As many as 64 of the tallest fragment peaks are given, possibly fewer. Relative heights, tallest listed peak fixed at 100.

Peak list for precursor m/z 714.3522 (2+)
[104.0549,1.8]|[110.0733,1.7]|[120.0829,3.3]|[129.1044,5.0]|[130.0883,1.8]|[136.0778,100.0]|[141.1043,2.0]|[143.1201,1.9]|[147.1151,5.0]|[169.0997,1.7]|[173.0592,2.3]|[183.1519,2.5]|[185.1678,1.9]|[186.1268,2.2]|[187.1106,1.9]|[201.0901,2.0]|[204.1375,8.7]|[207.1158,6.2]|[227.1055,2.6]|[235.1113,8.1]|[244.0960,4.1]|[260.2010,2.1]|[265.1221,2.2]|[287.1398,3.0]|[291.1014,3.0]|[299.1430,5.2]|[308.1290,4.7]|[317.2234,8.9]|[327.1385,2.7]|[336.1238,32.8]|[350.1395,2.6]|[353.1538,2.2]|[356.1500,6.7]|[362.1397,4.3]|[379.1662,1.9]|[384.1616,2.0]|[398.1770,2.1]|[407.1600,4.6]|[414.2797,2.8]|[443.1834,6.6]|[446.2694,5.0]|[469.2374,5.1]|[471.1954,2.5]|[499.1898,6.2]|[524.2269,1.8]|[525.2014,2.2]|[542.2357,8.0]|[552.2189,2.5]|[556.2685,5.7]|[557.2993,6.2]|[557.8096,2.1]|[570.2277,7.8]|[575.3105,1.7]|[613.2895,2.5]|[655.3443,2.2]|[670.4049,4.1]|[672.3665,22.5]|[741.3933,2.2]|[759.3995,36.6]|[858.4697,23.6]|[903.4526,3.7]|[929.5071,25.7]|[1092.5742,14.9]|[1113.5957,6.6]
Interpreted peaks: immonium Y at 136.0778, y7 at 759.3995, b3 at 336.1238, y9 at 929.5071, y8 at 858.4697, y6 at 672.3665, y10 at 1092.5742, y3 at 317.2234, y2 at 204.1375, int(YA) at 235.1113, a5 at 542.2357, b5 at 570.2277, int(PEE) at 356.1500, int(SPEE) at 443.1834, y5-18 at 557.2993, b4 at 499.1898, int(YA-28) at 207.1158, int(YY-28) at 299.1430, int(PEEI) at 469.2374, y1 at 147.1151, y4 at 446.2694, y1-18 at 129.1044, a3 at 308.1290, int(YY) at 327.1385, int(PE) at 227.1055, b5-18 at 552.2189, a4 at 471.1954, b2 at 173.0592, y6-17 at 655.3443, y2-18 at 186.1268, y7-18 at 741.3933, int(YYA) at 398.1770, int(GYY) at 384.1616, y2-17 at 187.1106, y1-17 at 130.0883, y5 at 575.3105
Sequences that fit:
1) DGYYAVSPEEIGK	99%
PTMs: none
Elemental formula: C64H94N14O23
Matched intensity: 83%
Backbone bonds with an ion: 11 of 12
Species: Brochothrix thermosphacta

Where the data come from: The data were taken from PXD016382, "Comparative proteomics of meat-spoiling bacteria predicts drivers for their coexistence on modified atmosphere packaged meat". Experimental condition: material: bacterial cells; medium: meat simulation medium; time: exponential growth phase. Protease used: trypsin. For these measurements the instrument was Q Exactive HF-X and fragmentation was done by HCD.